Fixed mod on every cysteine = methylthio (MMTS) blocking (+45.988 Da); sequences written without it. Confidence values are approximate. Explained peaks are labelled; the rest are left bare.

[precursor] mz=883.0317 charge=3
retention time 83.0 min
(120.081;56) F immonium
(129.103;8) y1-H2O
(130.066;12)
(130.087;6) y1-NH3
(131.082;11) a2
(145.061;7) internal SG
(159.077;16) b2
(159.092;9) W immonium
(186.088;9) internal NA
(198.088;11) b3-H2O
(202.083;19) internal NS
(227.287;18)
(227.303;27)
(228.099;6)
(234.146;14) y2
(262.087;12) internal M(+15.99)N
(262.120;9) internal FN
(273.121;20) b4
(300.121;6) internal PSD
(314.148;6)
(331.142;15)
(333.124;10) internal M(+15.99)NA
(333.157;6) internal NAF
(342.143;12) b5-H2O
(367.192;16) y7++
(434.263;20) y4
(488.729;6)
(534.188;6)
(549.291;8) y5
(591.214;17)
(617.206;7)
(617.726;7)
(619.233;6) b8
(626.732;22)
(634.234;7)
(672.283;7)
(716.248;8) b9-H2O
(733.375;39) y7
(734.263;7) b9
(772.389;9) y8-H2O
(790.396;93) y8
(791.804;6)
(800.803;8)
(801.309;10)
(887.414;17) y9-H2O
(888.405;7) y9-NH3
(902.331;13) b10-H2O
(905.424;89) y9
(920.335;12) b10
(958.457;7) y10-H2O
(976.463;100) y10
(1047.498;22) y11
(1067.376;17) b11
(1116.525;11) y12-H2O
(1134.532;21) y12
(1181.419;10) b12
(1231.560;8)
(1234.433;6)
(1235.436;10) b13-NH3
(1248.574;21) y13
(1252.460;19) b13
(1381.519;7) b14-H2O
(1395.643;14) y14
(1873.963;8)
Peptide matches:
* ASGGSSGDDWM(+15.99)NAFNSAAN(+0.98)GPSDSLSK	0.98
Mods: oxidation on M11 and deamidation on N19
Elemental formula: C107H159N31O46S
Monoisotopic mass: 2646.0776 Da
Intensity explained: 80%
Observed mass: 2646.073 Da

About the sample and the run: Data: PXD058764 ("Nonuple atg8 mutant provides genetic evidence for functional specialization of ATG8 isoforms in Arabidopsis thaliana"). Sample species: Arabidopsis thaliana. The sample: strain: Col-0; material: seedlings, 7-day-old; extract: streptavidin pull-down of biotinylated proteins, on-bead trypsin digest. Enzyme used for proteolysis: trypsin. Acquisition details: instrument Orbitrap Exploris 480, fragmentation HCD.